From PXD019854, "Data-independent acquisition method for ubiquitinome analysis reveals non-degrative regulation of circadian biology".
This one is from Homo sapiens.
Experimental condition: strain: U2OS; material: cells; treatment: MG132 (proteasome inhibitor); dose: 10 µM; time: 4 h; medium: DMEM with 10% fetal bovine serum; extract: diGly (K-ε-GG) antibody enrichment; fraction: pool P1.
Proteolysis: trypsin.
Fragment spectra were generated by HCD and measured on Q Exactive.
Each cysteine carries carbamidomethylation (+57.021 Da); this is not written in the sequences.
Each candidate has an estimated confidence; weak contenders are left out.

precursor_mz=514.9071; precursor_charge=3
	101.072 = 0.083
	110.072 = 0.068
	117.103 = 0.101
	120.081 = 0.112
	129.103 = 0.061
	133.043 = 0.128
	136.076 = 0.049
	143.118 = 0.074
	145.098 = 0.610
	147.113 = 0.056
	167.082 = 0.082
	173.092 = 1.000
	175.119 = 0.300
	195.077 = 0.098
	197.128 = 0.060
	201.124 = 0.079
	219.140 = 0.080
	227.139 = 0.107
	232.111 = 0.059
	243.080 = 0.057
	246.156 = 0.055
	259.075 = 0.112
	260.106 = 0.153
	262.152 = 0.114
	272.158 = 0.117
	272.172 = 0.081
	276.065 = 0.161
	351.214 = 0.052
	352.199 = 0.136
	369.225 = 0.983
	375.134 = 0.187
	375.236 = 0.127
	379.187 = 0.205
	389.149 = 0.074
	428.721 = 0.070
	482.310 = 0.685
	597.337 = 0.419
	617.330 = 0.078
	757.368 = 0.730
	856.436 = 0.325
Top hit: EM(+15.99)VECFNK(+114.04)ISR, 90%
Elemental formula: C63H103N19O22S2
Calculated mass: 1541.6966 Da
Precursor mass error: +1.8 ppm
Backbone bonds with an ion: 3 of 10
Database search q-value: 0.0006
Taxon: Homo sapiens
Neutral mass: 1541.699 Da
Explained peaks:
m/z 175.119: y1
m/z 133.043: C(cam) immonium
m/z 375.236: y3
m/z 262.152: y2
m/z 259.075: b2-H2O
m/z 120.081: F immonium
Likely also present: TAVCDIPPR (2+), giving b2 173.092, y2 272.172, y3 369.225, y4 482.310, y5 597.337, y6 757.368, y7 856.436